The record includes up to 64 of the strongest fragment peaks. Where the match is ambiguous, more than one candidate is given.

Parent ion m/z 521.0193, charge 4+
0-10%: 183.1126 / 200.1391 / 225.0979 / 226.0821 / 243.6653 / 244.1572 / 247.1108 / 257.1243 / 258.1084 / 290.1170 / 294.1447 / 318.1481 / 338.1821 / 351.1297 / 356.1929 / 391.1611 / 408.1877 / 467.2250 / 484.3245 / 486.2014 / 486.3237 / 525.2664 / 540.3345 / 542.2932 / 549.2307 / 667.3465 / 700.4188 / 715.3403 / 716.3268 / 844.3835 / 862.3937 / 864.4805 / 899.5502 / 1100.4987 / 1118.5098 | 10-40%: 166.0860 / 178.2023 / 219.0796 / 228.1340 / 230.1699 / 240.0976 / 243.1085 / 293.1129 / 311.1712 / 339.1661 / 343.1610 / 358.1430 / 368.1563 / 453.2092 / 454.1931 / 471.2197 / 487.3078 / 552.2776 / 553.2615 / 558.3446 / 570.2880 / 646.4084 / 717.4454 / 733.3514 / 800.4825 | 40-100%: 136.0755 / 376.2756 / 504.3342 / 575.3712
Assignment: QNLDVYEQQVM[Oxidation]AAAQK[TMT6plex]
How sure: confident, 99%
Next best: nothing close
Mods: oxidation on M11 and a TMT 6/10/11-plex tag on K16 | Molecular formula: C86[13C]4H146N23[15N]O30S | Theoretical neutral mass: 2080.0462 Da | Backbone bonds with an ion: 13 of 15 | Protein match: Biotinidase (Btd, Q8CIF4) | Protein positions: 65-80 | Residues whose order the peaks leave open: Q1-N2
Peak identities: y3 = 575.3712, y1 = 376.2756, imm Y = 136.0755, y2 = 504.3342, y4 = 646.4084, b5 = 570.2880, b4-NH3 = 454.1931, y2-NH3 = 487.3078, y5 = 717.4454, b4-H2O = 453.2092, b3-NH3 = 339.1661, int(EQ-H2O) = 240.0976, whole tag = 230.1699, b4 = 471.2197, y6-CH4SO = 800.4825, b6 = 733.3514, b5-H2O = 552.2776, b5-NH3 = 553.2615, int(M[Oxidation]A) = 219.0796, b2 = 243.1085, y3-NH3 = 558.3446, int(NLD) = 343.1610, int(YE) = 293.1129, int(NL) = 228.1340, y2-NH3 2+ = 244.1572, int(VM[Oxidation]A) = 318.1481, int(VM[Oxidation]) = 247.1108, a5 = 542.2932, b3 = 356.1929, int(QQ) = 257.1243, b6-H2O = 715.3403, b6-NH3 = 716.3268, b3-H2O = 338.1821, b7 = 862.3937, b2-NH3 = 226.0821, y6 = 864.4805, int(NL-CO) = 200.1391, y7-CH4SO = 899.5502, b2-H2O = 225.0979, b7-H2O = 844.3835, int(M[Oxidation]AA) = 290.1170, b9-H2O = 1100.4987, b9 = 1118.5098, int(YEQQ) = 549.2307, y5-NH3 = 700.4188, int(EQ) = 258.1084, y2-H2O = 486.3237

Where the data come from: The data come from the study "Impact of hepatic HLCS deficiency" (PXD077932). Source organism: Mus musculus. Experimental condition: run type: fraction series; material: liver; genotype: Hlcs floxed; time: 24 h fasted; tmt mix: eGFP-injected control and iCre-injected Hlcs liver knockout; fraction: 23. Cleaved with trypsin. Acquisition details: instrument Orbitrap Fusion Lumos, fragmentation HCD.